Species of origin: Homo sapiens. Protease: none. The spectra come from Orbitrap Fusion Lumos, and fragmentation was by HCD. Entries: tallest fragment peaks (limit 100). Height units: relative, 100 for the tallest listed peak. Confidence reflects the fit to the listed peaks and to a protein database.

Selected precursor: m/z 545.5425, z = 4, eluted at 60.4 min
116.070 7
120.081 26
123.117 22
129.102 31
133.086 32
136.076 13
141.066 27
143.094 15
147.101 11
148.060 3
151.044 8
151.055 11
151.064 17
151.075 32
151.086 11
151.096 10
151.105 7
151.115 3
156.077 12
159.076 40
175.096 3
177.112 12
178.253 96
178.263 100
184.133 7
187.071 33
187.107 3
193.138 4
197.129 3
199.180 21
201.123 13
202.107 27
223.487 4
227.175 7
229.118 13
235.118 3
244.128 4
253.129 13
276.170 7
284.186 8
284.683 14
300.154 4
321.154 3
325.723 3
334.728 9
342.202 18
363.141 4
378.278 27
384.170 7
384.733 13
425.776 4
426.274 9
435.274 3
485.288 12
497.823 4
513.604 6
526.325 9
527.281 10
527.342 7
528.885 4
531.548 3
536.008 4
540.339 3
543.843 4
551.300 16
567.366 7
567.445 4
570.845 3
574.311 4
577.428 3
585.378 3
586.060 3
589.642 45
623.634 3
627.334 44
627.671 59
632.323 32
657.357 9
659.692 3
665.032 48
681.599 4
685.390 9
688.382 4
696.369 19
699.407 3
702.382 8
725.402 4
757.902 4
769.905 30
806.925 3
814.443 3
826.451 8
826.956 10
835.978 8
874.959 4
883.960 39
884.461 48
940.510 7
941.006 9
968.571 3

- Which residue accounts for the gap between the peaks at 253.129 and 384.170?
  A difference of 131.041 is observed; it matches methionine (M), residue mass 131.040.

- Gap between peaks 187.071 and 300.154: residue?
  The match is leucine or isoleucine (L/I): gap 113.083, residue mass 113.084.

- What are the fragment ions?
  156.077,y1
253.129,y2
384.170,y3
632.323,y10^2+
696.369,y11^2+
769.905,y12^2+
513.604,y12^3+
826.451,y13^2+
551.300,y13^3+
883.960,y14^2+
589.642,y14^3+
940.510,y15^2+
627.334,y15^3+
665.032,y16^3+
187.071,b2
300.154,b3
235.118,y2-H2O
874.959,y14-H2O^2+
159.076,a2
342.202,IID internal
120.081,immonium F
627.671,y15^3+ 13C
826.956,y13^2+ 13C
884.461,y14^2+ 13C
941.006,y15^2+ 13C

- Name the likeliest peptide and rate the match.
    GEIIDIFKPVRKHFDMPH: 0.99

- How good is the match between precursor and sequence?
  The m/z calculates to 545.5425, so the error is 0.0 ppm.

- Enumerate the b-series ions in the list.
  b2 and b3.